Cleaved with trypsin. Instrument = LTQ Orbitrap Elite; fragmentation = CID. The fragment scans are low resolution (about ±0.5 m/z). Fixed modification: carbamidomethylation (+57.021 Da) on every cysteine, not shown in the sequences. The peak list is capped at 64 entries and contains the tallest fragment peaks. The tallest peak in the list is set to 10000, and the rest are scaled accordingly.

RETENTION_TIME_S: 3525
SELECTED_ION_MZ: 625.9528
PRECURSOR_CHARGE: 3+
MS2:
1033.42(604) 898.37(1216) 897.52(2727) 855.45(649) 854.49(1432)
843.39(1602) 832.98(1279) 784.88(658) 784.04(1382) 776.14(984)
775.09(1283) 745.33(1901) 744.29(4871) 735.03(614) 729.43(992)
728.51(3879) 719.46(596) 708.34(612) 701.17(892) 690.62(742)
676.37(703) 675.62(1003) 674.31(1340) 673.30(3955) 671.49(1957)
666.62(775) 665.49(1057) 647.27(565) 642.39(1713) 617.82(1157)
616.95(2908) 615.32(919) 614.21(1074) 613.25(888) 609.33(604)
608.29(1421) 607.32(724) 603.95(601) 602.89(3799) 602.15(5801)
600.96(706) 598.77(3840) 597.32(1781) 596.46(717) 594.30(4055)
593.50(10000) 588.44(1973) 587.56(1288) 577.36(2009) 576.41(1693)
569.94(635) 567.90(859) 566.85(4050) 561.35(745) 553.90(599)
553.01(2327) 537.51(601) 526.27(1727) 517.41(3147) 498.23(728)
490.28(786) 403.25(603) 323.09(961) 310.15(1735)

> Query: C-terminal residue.
It is lysine (K).

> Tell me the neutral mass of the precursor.
Evaluating 3 × (m/z − 1.00728) gives 1874.837 Da.

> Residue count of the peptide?
It contains 16 residues.

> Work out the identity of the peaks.
310.15 → y2
526.27 → y4
673.30 → y5
744.29 → y6
843.39 → y7
728.51 → y12++
854.49 → y14++
647.27 → b6
1033.42 → b9
517.41 → b9++
566.85 → b10++
602.15 → b11++
784.04 → b14++
323.09 → b4-H3PO4
735.03 → b14-H3PO4++
593.50 → parent-H3PO4+++
674.31 → y5 13C
745.33 → y6 13C

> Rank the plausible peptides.
APAT[+79.9663]PEKEEVAFSEYK, very strong, 99%

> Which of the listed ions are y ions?
y2, y4, y5, y6, y7, y12 and y14.

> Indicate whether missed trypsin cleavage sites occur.
1, after K7.

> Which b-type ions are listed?
b6, b9, b10, b11 and b14.